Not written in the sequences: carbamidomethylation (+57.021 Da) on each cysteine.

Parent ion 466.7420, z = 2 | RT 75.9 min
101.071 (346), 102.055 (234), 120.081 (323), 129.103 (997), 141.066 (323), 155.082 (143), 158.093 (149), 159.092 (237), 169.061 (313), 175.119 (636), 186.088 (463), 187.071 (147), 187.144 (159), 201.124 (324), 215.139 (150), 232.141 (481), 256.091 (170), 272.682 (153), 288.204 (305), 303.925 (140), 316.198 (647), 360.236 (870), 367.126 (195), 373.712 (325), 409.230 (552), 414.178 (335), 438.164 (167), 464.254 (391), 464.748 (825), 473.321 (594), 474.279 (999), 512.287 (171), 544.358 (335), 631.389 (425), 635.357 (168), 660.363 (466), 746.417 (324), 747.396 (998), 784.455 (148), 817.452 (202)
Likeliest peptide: ANSWWLR 0.99
Modifications: none; Precursor error: +3.2 ppm; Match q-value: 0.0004; Protein match: Bifunctional purine biosynthesis protein ATIC (Atic, Q9CWJ9); Protein's organism: Mus musculus; Measured neutral mass: 931.469 Da; Residues the ladder does not order: A1-N2
Fragment assignments: a2 at 158.09; W immonium at 159.09; b2-NH3 at 169.06; y1 at 175.12; b2 at 186.09; b3-NH3 at 256.09; y2 at 288.20; y3 at 474.28; y4 at 660.36; y5 at 747.40

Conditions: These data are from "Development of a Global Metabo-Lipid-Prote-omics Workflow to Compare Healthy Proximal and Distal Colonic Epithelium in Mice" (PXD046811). The biological material was derived from Mus musculus. Recorded for this sample: genotype: wild type; health: healthy. Digestion protease: trypsin. Measured on Q Exactive HF-X (HCD).